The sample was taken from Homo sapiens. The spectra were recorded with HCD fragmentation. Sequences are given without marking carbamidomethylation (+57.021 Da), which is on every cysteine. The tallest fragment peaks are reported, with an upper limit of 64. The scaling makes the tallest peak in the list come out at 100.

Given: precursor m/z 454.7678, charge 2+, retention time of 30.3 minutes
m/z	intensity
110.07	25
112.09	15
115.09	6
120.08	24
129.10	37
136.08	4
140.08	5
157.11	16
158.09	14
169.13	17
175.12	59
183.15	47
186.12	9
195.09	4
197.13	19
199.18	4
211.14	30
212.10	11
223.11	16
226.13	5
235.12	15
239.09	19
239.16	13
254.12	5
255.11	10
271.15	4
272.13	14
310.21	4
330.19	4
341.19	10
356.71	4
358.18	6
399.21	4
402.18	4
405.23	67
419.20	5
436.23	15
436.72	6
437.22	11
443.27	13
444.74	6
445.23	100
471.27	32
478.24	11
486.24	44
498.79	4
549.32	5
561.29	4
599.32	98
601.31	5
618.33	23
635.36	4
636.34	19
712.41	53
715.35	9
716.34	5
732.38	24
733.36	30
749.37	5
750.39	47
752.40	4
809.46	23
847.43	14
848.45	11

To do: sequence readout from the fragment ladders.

Precursor: m/z 454.7678; charge: 2+; neutral mass: 907.521 Da.

The y series goes from the C-terminus, and its starting value is water plus a proton (19.018):
y1 175.12: +156.10 = R
y3 399.21: +224.09 = a gap consistent with H + S
y4 486.24: +87.03 = S
y5 599.32: +113.08 = L/I
y6 712.41: +113.09 = L/I
y7 809.46: +97.05 = P
Gap from the last y ion to MH+: 99.07 = V

b ions read from the N-terminal end; the starting point is a proton (1.007):
b2 197.13: +196.12 = a gap consistent with P + V
b3 310.21: +113.08 = L/I

Together the steps give VPLLS(224.09 Da)R, with each open stretch written as its mass. Leu and Ile weigh the same, so both are written L.

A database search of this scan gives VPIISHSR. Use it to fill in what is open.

224.09 = HS (calculated 224.091)
Its calculated mass is 907.524 Da, and the precursor gives 907.521.

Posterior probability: 99%
Ions assigned: 110.07 imm H; 112.09 imm R-NH3; 157.11 y1-H2O; 158.09 y1-NH3; 169.13 a2; 175.12 y1; 197.13 b2; 310.21 b3; 356.71 y6 2+; 399.21 y3; 405.23 y7 2+; 486.24 y4; 599.32 y5; 712.41 y6; 809.46 y7